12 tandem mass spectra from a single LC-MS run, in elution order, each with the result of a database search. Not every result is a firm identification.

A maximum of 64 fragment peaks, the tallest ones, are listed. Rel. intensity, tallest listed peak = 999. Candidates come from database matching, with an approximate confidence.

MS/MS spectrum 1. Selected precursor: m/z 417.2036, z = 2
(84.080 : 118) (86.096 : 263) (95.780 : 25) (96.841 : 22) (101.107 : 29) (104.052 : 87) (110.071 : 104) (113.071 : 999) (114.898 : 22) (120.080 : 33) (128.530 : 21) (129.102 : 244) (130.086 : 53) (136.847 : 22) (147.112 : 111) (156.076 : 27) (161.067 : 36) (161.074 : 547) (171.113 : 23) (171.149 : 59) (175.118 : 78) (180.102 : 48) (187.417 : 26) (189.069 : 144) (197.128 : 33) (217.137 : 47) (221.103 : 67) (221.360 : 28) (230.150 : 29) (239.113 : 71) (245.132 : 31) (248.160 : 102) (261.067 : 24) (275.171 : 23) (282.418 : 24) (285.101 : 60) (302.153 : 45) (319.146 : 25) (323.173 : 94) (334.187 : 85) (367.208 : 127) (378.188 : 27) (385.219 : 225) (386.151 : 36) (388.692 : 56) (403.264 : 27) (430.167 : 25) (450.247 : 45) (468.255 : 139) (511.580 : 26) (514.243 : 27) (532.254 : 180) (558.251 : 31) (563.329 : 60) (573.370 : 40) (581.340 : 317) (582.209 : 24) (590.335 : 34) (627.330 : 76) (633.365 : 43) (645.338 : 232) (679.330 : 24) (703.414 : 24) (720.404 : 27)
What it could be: {"GMLM[+15.9949]HTK": "very high, 99%"}
Precursor mass error: -1.1 ppm; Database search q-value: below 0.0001
Assignments: 84.08 [imm(K-NH3)]; 86.10 [imm(L/I)]; 101.11 [imm(K)]; 104.05 [imm(M)]; 110.07 [imm(H)]; 129.10 [y1-H2O]; 130.09 [y1-NH3]; 147.11 [y1]; 161.07 [a2]; 189.07 [b2]; 217.14 [ML-CO internal]; 221.10 [HT-H2O internal]; 230.15 [y2-H2O]; 239.11 [HT internal]; 245.13 [ML internal]; 248.16 [y2]; 285.10 [M[+15.9949]H internal]; 302.15 [b3]; 323.17 [y5++]; 367.21 [y3-H2O]; 385.22 [y3]; 386.15 [M[+15.9949]HT internal]; 388.69 [y6++]; 468.26 [y4-CH4SO]; 514.24 [y4-H2O]; 532.25 [y4]; 581.34 [y5-CH4SO]; 627.33 [y5-H2O]; 645.34 [y5]

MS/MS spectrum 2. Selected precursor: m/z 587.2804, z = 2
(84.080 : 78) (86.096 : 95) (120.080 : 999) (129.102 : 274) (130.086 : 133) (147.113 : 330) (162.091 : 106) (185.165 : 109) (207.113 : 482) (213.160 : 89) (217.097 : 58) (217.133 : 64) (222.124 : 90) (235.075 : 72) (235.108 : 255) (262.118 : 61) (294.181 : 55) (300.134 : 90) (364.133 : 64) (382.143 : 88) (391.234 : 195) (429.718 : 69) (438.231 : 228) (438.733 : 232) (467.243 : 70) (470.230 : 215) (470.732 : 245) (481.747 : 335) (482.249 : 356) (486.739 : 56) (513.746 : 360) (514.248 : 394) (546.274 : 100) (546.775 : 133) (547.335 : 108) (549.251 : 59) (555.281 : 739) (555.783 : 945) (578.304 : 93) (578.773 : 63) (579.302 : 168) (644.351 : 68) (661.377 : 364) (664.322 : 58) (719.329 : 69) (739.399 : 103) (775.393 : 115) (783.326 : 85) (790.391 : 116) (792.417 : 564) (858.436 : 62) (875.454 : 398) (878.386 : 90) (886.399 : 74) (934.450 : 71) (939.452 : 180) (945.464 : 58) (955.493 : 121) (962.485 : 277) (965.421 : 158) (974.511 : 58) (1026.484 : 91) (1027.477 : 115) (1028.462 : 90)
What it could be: {"FSM[+15.9949]MNRPFK": "very high, 99%"}
Precursor mass error: -0.7 ppm; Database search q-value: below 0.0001
Assignments: 84.08 [imm(K-NH3)]; 120.08 [imm(F)]; 129.10 [y1-H2O]; 130.09 [y1-NH3]; 147.11 [y1]; 207.11 [a2]; 217.10 [b2-H2O]; 235.08 [SM[+15.9949] internal]; 235.11 [b2]; 294.18 [y2]; 364.13 [b3-H2O]; 382.14 [b3]; 391.23 [y3]; 438.23 [y7-CH4SO++]; 438.73 [y7-CH4SO++ isotope]; 470.23 [y7++]; 470.73 [y7++ isotope]; 481.75 [y8-CH4SO++]; 482.25 [y8-CH4SO++ isotope]; 513.75 [y8++]; 514.25 [y8++ isotope]; 547.34 [y4]; 555.28 [prec-CH4SO++]; 555.78 [prec-CH4SO++ isotope]; 578.77 [prec-NH3++]; 644.35 [y5-NH3]; 661.38 [y5]; 719.33 [b6-CH4SO]; 775.39 [y6-NH3]; 783.33 [b6]; 792.42 [y6]; 875.45 [y7-CH4SO]; 939.45 [y7]; 962.49 [y8-CH4SO]; 1026.48 [y8]

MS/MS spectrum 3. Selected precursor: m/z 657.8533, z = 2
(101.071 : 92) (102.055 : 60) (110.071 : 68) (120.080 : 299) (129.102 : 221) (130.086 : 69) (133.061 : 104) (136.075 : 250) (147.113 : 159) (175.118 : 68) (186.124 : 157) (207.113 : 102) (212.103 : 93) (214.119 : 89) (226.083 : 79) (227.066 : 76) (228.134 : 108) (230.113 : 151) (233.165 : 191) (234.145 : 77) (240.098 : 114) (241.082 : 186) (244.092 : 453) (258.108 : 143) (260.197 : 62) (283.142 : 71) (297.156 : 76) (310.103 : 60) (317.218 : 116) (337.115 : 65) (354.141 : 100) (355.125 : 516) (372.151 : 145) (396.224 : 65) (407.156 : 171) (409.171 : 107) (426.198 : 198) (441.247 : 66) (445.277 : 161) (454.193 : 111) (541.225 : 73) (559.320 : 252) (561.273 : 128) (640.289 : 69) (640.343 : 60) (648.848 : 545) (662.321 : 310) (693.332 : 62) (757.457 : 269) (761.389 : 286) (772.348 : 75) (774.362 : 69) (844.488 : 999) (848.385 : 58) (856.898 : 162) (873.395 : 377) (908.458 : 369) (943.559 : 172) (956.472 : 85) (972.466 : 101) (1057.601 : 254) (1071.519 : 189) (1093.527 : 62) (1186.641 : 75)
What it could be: {"QENVSVVNGAGLK": "very high, 99%"}
Precursor mass error: -1.4 ppm; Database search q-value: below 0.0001
Assignments: 101.07 [a1]; 102.06 [imm(E)]; 129.10 [y1-H2O]; 130.09 [y1-NH3]; 147.11 [y1]; 186.12 [NV-CO internal]; 214.12 [NV internal]; 230.11 [a2]; 240.10 [b2-H2O]; 241.08 [b2-NH3]; 258.11 [b2]; 260.20 [y2]; 317.22 [y3]; 354.14 [b3-H2O]; 355.13 [b3-NH3]; 372.15 [b3]; 445.28 [y5]; 454.19 [b4-NH3]; 541.23 [b5-NH3]; 559.32 [y6]; 640.29 [b6-NH3]; 648.85 [prec-H2O++]; 757.46 [y8]; 844.49 [y9]; 943.56 [y10]; 1057.60 [y11]; 1186.64 [y12]
Likely also present: DQYFVTGNQSR/2 at m/z 657.81, with 175.12 [y1]; 244.09 [b2]; 407.16 [b3]; 561.27 [y5]; 662.32 [y6]; 761.39 [y7]; 908.46 [y8]; 1071.52 [y9]

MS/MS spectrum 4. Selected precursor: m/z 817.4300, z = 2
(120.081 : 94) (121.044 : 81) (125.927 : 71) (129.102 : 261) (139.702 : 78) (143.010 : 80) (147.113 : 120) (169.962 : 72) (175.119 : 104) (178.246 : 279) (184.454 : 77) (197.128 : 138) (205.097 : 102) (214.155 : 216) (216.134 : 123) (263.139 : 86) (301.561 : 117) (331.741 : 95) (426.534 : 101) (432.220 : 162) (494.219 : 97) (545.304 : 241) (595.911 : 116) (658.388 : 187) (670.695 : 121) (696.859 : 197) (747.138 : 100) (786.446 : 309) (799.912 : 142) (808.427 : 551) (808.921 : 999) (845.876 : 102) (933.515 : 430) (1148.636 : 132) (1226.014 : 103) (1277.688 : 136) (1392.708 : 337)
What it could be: {"QLDESKFQIIAGER": "very high, 99%"}
Precursor mass error: -1.0 ppm; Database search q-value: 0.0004
Assignments: 120.08 [imm(F)]; 175.12 [y1]; 214.16 [a2]; 216.13 [SK internal]; 432.22 [y4]; 545.30 [y5]; 658.39 [y6]; 696.86 [y12++]; 786.45 [y7]; 808.43 [prec-H2O++]; 808.92 [prec-NH3++]; 933.52 [y8]; 1148.64 [y10]; 1277.69 [y11]; 1392.71 [y12]

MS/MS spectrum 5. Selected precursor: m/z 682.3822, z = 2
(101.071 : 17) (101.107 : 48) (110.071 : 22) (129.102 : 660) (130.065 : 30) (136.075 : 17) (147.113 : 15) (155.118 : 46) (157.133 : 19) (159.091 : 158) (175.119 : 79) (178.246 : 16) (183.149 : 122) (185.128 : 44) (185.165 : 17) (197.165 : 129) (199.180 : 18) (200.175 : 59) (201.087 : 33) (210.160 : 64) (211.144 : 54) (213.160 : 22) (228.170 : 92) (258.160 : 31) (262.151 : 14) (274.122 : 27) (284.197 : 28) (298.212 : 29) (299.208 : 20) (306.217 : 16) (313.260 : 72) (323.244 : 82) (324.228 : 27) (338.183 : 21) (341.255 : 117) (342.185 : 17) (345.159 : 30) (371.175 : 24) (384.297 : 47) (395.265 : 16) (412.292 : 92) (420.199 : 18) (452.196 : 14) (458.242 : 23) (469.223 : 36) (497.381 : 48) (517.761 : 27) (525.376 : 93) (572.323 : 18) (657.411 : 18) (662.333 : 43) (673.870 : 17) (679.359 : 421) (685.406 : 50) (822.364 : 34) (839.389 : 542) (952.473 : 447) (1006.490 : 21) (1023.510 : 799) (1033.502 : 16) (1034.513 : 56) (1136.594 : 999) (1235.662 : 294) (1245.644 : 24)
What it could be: {"KVIALC[+57.0215]PIMYR": "very high, 99%"}
Precursor mass error: -1.3 ppm; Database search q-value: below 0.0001
Assignments: 101.11 [a1]; 136.08 [imm(Y)]; 157.13 [IA-CO internal]; 175.12 [y1]; 185.13 [IA internal]; 185.17 [VI-CO internal]; 200.18 [a2]; 210.16 [b2-H2O]; 211.14 [b2-NH3]; 213.16 [VI internal]; 228.17 [b2]; 274.12 [LC[+57.0215] internal]; 284.20 [VIA internal]; 298.21 [IAL internal]; 313.26 [a3]; 323.24 [b3-H2O]; 324.23 [b3-NH3]; 338.18 [y2]; 341.26 [b3]; 342.19 [PIM internal]; 345.16 [ALC[+57.0215] internal]; 371.18 [LC[+57.0215]P internal]; 384.30 [a4]; 395.27 [b4-NH3]; 412.29 [b4]; 420.20 [y6++]; 452.20 [y3-NH3]; 458.24 [IALC[+57.0215] internal]; 469.22 [y3]; 497.38 [a5]; 525.38 [b5]; 657.41 [a6]; 662.33 [y5-NH3]; 673.87 [prec-NH3++]; 679.36 [y5]; 685.41 [b6]; 822.36 [y6-NH3]; 839.39 [y6]; 952.47 [y7]; 1006.49 [y8-NH3]; 1023.51 [y8]; 1136.59 [y9]; 1235.66 [y10]

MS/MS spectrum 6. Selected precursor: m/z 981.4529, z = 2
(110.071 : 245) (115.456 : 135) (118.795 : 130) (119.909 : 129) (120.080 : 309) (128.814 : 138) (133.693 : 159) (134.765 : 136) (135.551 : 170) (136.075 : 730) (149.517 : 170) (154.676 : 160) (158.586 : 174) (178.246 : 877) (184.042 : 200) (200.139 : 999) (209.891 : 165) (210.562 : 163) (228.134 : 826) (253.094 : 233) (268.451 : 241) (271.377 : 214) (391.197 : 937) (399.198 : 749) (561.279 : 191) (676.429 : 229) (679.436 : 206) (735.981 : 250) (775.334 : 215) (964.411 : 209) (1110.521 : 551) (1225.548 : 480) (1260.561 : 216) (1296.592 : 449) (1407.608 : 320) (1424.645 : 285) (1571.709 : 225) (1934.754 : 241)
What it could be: {"NLYFQADGYYNTIHDK": "high, 90%"}
Precursor mass error: -2.2 ppm; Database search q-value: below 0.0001
Assignments: 110.07 [imm(H)]; 120.08 [imm(F)]; 136.08 [imm(Y)]; 200.14 [a2]; 228.13 [b2]; 253.09 [HD internal]; 391.20 [b3]; 399.20 [y3]; 1110.52 [y9]; 1225.55 [y10]; 1296.59 [y11]; 1407.61 [y12-NH3]; 1424.65 [y12]; 1571.71 [y13]

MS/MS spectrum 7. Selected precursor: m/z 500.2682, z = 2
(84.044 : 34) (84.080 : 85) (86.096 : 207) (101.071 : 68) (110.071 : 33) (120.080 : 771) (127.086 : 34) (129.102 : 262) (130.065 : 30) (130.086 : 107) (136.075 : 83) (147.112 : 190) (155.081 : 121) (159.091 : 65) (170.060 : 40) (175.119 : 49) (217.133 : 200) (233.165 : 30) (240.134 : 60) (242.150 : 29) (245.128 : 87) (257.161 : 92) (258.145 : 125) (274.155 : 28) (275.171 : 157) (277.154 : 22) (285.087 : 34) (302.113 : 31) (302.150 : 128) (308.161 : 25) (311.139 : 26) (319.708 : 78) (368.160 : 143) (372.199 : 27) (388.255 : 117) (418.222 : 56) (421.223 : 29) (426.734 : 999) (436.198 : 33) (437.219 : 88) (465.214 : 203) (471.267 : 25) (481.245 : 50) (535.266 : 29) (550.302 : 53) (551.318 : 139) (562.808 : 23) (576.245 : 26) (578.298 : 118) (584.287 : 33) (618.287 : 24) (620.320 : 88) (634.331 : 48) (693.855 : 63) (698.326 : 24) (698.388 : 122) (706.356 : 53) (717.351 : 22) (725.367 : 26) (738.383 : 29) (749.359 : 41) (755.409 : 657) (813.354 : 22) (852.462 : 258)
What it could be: {"FPGFYIQK": "very high, 99%"}
Precursor mass error: -0.7 ppm; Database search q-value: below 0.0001
Assignments: 84.04 [imm(Q-NH3)]; 84.08 [imm(K-NH3)]; 86.10 [imm(L/I)]; 101.07 [imm(Q)]; 120.08 [imm(F)]; 127.09 [PG-CO internal]; 129.10 [y1-H2O]; 130.09 [y1-NH3]; 136.08 [imm(Y)]; 147.11 [y1]; 155.08 [PG internal]; 217.13 [a2]; 242.15 [IQ internal]; 245.13 [b2]; 257.16 [y2-H2O]; 258.15 [y2-NH3]; 274.16 [a3]; 275.17 [y2]; 277.15 [YI internal]; 302.15 [b3]; 311.14 [FY internal]; 368.16 [GFY internal]; 388.26 [y3]; 418.22 [y7-NH3++]; 426.73 [y7++]; 465.21 [PGFY internal]; 481.25 [GFYI internal]; 551.32 [y4]; 578.30 [PGFYI internal]; 698.39 [y5]; 706.36 [PGFYIQ internal]; 725.37 [b6]; 738.38 [y6-NH3]; 755.41 [y6]; 852.46 [y7]

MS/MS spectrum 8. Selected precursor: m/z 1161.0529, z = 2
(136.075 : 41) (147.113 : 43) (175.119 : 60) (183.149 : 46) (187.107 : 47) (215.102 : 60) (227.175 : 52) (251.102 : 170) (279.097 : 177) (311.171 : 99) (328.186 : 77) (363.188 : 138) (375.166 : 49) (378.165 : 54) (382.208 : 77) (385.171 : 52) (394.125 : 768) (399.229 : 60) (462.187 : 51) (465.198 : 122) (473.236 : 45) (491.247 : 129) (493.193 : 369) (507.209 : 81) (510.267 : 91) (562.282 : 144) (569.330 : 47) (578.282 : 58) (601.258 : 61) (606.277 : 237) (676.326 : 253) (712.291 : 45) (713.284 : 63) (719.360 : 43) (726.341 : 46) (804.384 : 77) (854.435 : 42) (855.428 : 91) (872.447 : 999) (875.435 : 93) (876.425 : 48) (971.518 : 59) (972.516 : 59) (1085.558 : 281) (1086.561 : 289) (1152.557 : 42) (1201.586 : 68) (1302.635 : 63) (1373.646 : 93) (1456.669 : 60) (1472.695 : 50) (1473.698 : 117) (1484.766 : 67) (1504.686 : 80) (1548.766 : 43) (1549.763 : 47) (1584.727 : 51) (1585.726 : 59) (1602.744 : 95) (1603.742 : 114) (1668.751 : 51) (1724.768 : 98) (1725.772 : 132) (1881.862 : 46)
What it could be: {"DYDVLIEGNTDNVPVNAQSEK at M+1": "high, 90%"}
Assignments: 136.08 [imm(Y)]; 147.11 [y1]; 187.11 [DV-CO internal]; 215.10 [DV internal]; 227.18 [LI internal]; 251.10 [a2]; 279.10 [b2]; 311.17 [NVP internal]; 328.19 [DVL internal]; 363.19 [y3]; 378.17 [YDV internal]; 382.21 [PVNA internal]; 394.13 [b3]; 465.20 [a4]; 473.24 [y4-H2O]; 491.25 [y4]; 493.19 [b4]; 510.27 [PVNAQ internal]; 562.28 [y5]; 578.28 [a5]; 606.28 [b5]; 676.33 [y6]; 719.36 [b6]; 854.44 [y8-H2O]; 855.43 [y8-NH3]; 872.45 [y8]; 971.52 [y9]; 972.52 [y9 isotope]; 1085.56 [y10]; 1086.56 [y10 isotope]; 1472.70 [y14]; 1473.70 [y14 isotope]; 1584.73 [y15-NH3]; 1585.73 [y15-NH3 isotope]

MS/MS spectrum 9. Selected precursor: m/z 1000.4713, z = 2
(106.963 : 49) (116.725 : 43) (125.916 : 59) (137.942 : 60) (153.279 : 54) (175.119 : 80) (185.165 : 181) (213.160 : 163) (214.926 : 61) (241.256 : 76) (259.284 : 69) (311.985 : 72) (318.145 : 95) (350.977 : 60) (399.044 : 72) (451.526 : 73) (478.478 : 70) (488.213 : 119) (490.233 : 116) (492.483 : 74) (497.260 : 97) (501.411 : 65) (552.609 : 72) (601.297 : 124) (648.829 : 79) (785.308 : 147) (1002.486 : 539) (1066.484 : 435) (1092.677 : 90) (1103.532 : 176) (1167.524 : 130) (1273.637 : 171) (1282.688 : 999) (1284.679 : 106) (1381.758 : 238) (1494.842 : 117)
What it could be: {"VIDTSM[+15.9949]GLTPLAGMM[+15.9949]MGSR": "very low, 30%", "VIDTSM[+15.9949]GLTPLAGMMM[+15.9949]GSR": "very low, 30%", "VIDTSM[+15.9949]GLTPLAGM[+15.9949]MMGSR": "very low, 25%"}
Assignments, assuming the first: 175.12 [y1]; 185.17 [a2]; 213.16 [b2]; 785.31 [y7]; 1002.49 [y10-CH4SO]; 1066.48 [y10]; 1103.53 [y11-CH4SO]; 1167.52 [y11]; 1273.64 [y13-CH4SO]

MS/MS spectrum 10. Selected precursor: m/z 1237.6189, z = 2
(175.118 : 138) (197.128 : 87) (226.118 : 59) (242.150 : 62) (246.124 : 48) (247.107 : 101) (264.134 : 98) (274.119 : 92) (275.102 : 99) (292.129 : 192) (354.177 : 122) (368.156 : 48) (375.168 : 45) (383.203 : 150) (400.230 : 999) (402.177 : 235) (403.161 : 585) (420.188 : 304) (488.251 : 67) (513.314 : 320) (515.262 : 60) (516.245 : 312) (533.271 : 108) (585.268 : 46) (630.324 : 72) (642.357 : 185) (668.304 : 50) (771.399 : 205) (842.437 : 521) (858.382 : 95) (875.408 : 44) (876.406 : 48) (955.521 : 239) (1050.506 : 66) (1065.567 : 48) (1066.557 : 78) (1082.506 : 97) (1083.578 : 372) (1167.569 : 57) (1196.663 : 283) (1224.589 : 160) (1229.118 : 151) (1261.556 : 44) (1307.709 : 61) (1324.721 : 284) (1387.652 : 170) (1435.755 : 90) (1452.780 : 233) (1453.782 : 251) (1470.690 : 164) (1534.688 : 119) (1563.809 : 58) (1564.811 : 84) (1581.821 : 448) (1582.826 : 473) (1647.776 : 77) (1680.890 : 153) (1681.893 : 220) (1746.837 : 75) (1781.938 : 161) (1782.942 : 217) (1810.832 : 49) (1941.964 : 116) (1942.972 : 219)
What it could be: {"QYQLC[+57.0215]TVEQQIQIAEEIPQR": "very high, 99%"}
Precursor mass error: -1.6 ppm; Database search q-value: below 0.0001
Assignments: 175.12 [y1]; 226.12 [PQ internal]; 242.15 [QL internal]; 264.13 [a2]; 274.12 [b2-H2O]; 275.10 [b2-NH3]; 292.13 [b2]; 375.17 [LC[+57.0215]T internal]; 383.20 [y3-NH3]; 400.23 [y3]; 402.18 [b3-H2O]; 403.16 [b3-NH3]; 420.19 [b3]; 513.31 [y4]; 515.26 [b4-H2O]; 516.25 [b4-NH3]; 533.27 [b4]; 642.36 [y5]; 771.40 [y6]; 842.44 [y7]; 875.41 [b7-H2O]; 876.41 [b7-H2O isotope]; 955.52 [y8]; 1065.57 [y9-H2O]; 1066.56 [y9-NH3]; 1083.58 [y9]; 1196.66 [y10]; 1229.12 [prec-NH3++]; 1261.56 [b10-NH3]; 1324.72 [y11]; 1435.76 [y12-NH3]; 1452.78 [y12]; 1453.78 [y12 isotope]; 1563.81 [y13-H2O]; 1564.81 [y13-H2O isotope]; 1581.82 [y13]; 1582.83 [y13 isotope]; 1680.89 [y14]; 1681.89 [y14 isotope]; 1781.94 [y15]; 1782.94 [y15 isotope]; 1941.96 [y16]; 1942.97 [y16 isotope]

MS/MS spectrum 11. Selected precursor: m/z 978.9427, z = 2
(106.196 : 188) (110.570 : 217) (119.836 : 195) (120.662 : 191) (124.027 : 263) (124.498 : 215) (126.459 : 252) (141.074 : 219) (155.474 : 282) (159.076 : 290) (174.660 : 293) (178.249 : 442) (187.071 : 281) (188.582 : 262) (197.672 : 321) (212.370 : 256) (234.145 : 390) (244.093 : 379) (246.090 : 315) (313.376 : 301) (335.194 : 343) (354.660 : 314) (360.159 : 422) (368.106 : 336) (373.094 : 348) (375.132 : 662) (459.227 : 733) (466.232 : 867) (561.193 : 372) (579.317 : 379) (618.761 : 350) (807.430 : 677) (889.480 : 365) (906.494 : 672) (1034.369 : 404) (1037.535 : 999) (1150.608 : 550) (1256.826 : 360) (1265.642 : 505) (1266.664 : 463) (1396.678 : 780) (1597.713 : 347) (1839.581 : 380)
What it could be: {"DAMNEMDIMVLDIMTSK": "very high, 99%"}
Precursor mass error: -0.2 ppm; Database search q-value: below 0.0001
Assignments: 159.08 [a2]; 187.07 [b2]; 234.15 [y2]; 244.09 [NE internal]; 246.09 [MN internal]; 335.19 [y3]; 360.16 [MDI internal]; 375.13 [MNE internal]; 459.23 [DIMV internal]; 466.23 [y4]; 561.19 [b5]; 579.32 [y5]; 807.43 [y7]; 889.48 [y8-NH3]; 906.49 [y8]; 1034.37 [b9-NH3]; 1037.54 [y9]; 1150.61 [y10]; 1265.64 [y11]; 1396.68 [y12]

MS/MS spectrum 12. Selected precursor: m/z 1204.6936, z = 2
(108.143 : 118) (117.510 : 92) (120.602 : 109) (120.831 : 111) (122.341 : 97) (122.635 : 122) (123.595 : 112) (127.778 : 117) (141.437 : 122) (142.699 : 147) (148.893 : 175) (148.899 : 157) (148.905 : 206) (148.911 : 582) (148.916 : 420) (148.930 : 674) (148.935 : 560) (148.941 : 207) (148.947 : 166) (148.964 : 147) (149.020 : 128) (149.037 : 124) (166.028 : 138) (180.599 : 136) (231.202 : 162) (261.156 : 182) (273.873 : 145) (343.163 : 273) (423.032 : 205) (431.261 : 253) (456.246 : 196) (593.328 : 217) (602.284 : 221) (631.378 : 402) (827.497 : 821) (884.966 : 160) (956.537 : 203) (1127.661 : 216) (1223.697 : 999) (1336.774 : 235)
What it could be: {"YLLNDLLLNLPGLEPVSIGINK": "high, 90%"}
Precursor mass error: -0.0 ppm; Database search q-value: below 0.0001
Assignments: 261.16 [y2]; 343.16 [LND internal]; 431.26 [y4]; 456.25 [LLND internal]; 593.33 [PGLEPV internal]; 602.28 [b5-NH3]; 631.38 [y6]; 827.50 [y8]; 956.54 [y9]; 1223.70 [y12]; 1336.77 [y13]

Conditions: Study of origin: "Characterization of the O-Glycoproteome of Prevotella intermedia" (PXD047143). The sample was taken from Prevotella intermedia ATCC 25611 = DSM 20706. Experimental condition: strain: ATCC 25611. The sample was digested using trypsin. The instrument used was Orbitrap Fusion Lumos.